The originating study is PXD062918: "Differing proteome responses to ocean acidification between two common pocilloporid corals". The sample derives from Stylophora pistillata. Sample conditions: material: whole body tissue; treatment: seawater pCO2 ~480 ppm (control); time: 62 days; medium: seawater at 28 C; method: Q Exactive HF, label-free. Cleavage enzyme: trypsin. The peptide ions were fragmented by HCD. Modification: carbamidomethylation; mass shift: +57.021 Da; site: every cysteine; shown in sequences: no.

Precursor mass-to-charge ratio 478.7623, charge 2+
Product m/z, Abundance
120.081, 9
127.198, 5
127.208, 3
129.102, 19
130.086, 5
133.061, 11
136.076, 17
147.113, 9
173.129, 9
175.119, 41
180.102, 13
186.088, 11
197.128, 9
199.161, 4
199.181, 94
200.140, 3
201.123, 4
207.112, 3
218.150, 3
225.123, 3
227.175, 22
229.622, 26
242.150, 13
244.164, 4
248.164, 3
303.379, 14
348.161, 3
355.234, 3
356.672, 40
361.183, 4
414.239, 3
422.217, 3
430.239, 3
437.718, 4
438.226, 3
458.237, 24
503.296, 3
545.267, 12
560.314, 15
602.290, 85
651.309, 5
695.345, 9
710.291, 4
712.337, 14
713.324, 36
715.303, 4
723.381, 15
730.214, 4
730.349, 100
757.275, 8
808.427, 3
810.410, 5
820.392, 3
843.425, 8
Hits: {"IIQGSPADR": "almost certain"}
PTMs: none; Precursor error: +1.4 ppm; Matched intensity: 69%; Bond coverage: 7 of 8; Source protein: Membrane-associated guanylate kinase, WW and PDZ domain-containing protein 2 (Magi2, A0A2B4S4V3); Stretches of unproven order: A7-D8
Fragment ions: y7+ (730.349), a2+ (199.181), y6+ (602.290), y1+ (175.119), y7-H2O++ (356.672), y7-NH3+ (713.324), y4++ (229.622), y4+ (458.237), b2+ (227.175), y7-H2O+ (712.337), int(IQ) (242.150), y5+ (545.267), int(QG) (186.088), y8+ (843.425), y3+ (361.183), y8++ (422.217), b3+ (355.234)